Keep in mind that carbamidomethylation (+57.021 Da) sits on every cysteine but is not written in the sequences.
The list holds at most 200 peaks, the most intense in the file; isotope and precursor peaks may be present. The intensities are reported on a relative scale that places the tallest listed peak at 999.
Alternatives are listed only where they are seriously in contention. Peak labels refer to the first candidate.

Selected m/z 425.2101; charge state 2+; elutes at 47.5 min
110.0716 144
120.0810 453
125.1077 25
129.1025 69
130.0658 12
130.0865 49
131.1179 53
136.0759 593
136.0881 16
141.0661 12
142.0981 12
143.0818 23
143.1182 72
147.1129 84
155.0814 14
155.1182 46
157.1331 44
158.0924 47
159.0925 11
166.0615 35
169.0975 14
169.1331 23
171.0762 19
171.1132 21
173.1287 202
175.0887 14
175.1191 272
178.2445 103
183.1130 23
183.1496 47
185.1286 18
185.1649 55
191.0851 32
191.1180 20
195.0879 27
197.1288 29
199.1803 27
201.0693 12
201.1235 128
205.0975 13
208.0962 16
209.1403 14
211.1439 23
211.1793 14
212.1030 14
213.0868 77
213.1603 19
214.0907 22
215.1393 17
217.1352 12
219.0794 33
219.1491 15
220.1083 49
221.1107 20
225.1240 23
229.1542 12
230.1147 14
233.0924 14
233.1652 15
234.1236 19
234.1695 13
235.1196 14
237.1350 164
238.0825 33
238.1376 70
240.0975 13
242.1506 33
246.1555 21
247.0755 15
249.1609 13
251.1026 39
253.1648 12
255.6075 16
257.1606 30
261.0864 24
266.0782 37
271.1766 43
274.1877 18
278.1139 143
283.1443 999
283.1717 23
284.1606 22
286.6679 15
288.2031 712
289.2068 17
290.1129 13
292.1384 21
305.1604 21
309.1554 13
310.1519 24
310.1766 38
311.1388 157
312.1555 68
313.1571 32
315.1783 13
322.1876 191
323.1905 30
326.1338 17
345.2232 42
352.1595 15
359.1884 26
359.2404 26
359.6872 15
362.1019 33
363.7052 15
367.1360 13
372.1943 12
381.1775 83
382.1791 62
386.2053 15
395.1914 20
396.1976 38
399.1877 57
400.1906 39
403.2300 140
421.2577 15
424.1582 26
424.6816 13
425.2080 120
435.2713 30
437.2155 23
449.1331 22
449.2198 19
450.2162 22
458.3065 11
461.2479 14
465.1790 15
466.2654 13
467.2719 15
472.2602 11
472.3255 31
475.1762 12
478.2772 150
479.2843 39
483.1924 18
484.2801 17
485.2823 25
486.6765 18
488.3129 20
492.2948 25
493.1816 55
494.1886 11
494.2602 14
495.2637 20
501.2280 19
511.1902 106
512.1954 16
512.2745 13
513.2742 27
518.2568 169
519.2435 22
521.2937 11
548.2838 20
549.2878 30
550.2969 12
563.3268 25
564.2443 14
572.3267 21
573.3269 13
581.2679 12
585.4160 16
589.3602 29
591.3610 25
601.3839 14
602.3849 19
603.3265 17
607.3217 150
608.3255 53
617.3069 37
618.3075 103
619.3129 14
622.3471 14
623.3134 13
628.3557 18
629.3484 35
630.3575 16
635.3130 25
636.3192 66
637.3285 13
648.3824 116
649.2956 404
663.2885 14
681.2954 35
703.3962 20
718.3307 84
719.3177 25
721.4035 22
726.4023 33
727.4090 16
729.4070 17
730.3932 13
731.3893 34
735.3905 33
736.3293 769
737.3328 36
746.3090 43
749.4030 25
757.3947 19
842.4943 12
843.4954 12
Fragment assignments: 175.1191: y1, 288.2031: y2, 403.2300: y3, 518.2568: y4, 649.2956: y5, 736.3293: y6, 201.1235: b2, 158.0924: y1-NH3, 271.1766: y2-NH3, 386.2053: y3-NH3, 501.2280: y4-NH3, 183.1130: b2-H2O, 173.1287: a2, 425.2080: precursor 2+, 362.1019: MDD internal, 449.1331: SMDD internal, 289.2068: y2 isotope, 737.3328: y6 isotope
Best hit: LSMDDLR
Match confidence: 99%
Also possible: none
Modifications: none; Chemical formula: C34H60N10O13S; Monoisotopic mass: 848.4062 Da; Error: -0.7 ppm; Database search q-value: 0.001; Source protein: D-xylose-binding periplasmic protein (Moth_2022, Q2RGX1); Protein's organism: Moorella thermoacetica; Neutral mass: 848.406 Da; Peptide ends: one end was not made by the enzyme

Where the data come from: Derived from Moorella thermoacetica ATCC 39073. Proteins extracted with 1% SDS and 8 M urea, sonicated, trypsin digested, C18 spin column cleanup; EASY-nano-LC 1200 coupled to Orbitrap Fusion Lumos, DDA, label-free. Experimental condition: strain: ATCC 39073. Protein cleavage by trypsin. Mass spectrometer: Orbitrap Fusion Lumos. Fragmentation method: HCD.